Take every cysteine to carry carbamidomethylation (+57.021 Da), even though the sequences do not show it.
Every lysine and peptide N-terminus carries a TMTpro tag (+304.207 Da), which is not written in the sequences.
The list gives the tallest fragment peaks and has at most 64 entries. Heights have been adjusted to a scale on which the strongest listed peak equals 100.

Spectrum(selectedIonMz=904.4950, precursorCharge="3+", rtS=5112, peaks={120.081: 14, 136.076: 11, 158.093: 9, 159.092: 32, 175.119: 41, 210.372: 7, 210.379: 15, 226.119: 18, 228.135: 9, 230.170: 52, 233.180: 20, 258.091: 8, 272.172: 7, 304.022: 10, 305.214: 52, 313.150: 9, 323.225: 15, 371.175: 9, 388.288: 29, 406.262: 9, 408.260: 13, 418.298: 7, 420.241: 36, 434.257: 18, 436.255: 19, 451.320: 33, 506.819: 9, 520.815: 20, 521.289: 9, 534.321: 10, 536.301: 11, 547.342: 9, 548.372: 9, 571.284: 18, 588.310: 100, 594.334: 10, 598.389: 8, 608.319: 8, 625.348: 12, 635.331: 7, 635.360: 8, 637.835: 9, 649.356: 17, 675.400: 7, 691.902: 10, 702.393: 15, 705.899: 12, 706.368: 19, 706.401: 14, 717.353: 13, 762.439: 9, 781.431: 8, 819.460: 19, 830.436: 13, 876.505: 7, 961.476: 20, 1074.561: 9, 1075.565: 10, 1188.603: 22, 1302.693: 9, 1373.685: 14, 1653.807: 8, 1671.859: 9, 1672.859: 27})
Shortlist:
1. DTSKPCLINIMIEPQSTR, probability 99%
PTMs: only the fixed ones; Error: -0.4 ppm; Matched intensity: 45%; Measured neutral mass: 2710.463 Da; Residues the ladder does not order: P5-C6, P14-T17
Ion assignments: [(175.119, "y_1"), (588.310, "y_5"), (717.353, "y_6"), (830.436, "y_7"), (961.476, "y_8"), (1074.561, "y_9"), (1188.603, "y_10"), (1671.859, "y_14"), (420.241, "b_1"), (521.289, "b_2"), (608.319, "b_3"), (520.815, "b_4²⁺"), (649.356, "b_6²⁺"), (705.899, "b_7²⁺"), (762.439, "b_8²⁺"), (819.460, "b_9²⁺"), (158.093, "y_1-NH3"), (571.284, "y_5-NH3"), (313.150, "internal PQS"), (371.175, "internal PCL"), (305.214, "whole tag"), (706.401, "b_7²⁺ iso1"), (1075.565, "y_9 iso1")]

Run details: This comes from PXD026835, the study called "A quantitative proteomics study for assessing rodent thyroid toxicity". This sample is of Rattus norvegicus origin. The sample: strain: Wistar (RjHan:WI), male; material: liver; fraction: 2. Proteolysis was carried out with trypsin. Instrument: Q Exactive HF, HCD.